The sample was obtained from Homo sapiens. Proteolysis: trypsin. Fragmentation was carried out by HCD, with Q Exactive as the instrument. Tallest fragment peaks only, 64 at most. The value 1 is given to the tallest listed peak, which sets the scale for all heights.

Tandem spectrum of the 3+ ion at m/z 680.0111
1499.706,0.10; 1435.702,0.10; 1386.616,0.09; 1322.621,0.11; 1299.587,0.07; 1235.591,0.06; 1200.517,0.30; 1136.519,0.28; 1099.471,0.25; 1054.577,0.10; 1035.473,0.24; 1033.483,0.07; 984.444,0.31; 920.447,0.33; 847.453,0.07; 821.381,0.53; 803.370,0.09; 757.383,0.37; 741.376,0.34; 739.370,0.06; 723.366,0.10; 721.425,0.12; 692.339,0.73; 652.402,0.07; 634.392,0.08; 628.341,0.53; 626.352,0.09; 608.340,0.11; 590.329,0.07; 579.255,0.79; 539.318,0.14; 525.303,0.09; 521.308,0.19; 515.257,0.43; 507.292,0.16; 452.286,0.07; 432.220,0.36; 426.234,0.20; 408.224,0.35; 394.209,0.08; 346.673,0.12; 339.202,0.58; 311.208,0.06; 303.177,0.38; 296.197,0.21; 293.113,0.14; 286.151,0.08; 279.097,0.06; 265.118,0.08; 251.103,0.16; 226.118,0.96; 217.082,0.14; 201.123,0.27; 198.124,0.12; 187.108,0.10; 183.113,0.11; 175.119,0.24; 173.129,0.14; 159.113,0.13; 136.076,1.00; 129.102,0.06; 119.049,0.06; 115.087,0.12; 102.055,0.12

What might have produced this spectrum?
LSIPQLSVTDYEIM[Oxidation]EQR
Reliability: 0.99

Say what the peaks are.
136.076 is imm(Y), 226.118 is internal-PQ, 579.255 is y4, 692.339 is y5, 339.202 is internal-IPQ, 821.381 is y6, 628.341 is y5-CH4SO, 515.257 is y4-CH4SO, 303.177 is y2, 757.383 is y6-CH4SO, 432.220 is y3, 920.447 is y7-CH4SO, 984.444 is y7, 1200.517 is y9, 1136.519 is y9-CH4SO, 201.123 is b2, 1099.471 is y8, 1035.473 is y8-CH4SO, 175.119 is y1, 296.197 is b3-H2O, 426.234 is internal-SIPQ, 521.308 is b5-H2O, 251.103 is internal-DY-CO, 293.113 is internal-YE, 173.129 is a2, 539.318 is b5, 217.082 is internal-TD, 159.113 is internal-SV-CO, 721.425 is b7-H2O, 346.673 is y5²⁺, 198.124 is internal-PQ-CO, 102.055 is imm(E), 1322.621 is y11-CH4SO, 183.113 is b2-H2O, 187.108 is internal-SV, 1435.702 is y12-CH4SO, 1499.706 is y12, 1054.577 is b10, 1386.616 is y11, 525.303 is internal-PQLSV, 626.352 is internal-PQLSVT, 803.370 is y6-H2O, 286.151 is y2-NH3, 265.118 is internal-YE-CO, 634.392 is b6-H2O, 652.402 is b6, 452.286 is internal-IPQL, 1299.587 is y10, 279.097 is internal-DY, 1235.591 is y10-CH4SO

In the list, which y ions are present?
y1, y2, y3, y4, y5, y6, y7, y8, y9, y10, y11 and y12.